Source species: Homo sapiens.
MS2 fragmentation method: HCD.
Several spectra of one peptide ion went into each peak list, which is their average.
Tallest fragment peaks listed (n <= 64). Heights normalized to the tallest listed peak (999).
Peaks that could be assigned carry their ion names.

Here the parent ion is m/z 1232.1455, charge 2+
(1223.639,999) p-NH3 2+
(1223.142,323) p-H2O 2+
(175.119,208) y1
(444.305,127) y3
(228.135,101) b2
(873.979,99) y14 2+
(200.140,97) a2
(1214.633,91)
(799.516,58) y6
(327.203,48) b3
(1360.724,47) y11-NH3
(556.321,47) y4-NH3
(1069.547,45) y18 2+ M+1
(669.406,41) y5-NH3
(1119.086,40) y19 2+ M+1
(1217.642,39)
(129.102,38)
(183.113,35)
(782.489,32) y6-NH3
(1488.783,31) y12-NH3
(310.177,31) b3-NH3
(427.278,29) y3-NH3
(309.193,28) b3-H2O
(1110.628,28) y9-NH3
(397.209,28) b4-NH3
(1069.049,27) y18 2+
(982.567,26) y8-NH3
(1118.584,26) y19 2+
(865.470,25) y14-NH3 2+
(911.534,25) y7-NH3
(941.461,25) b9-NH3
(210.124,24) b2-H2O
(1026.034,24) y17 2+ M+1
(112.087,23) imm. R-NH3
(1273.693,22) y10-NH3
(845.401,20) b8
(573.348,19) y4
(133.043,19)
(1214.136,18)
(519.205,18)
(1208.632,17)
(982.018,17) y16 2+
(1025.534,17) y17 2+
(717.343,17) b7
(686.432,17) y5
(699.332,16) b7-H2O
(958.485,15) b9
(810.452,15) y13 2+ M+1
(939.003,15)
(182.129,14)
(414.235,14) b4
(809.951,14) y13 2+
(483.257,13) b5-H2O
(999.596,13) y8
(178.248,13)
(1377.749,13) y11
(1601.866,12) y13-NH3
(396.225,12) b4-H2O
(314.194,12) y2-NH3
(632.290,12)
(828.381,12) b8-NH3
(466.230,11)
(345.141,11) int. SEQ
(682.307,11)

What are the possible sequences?
QVVSSSEQLQSYQAEIIELRR - 99%

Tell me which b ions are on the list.
b2, b3, b4, b7, b8 and b9.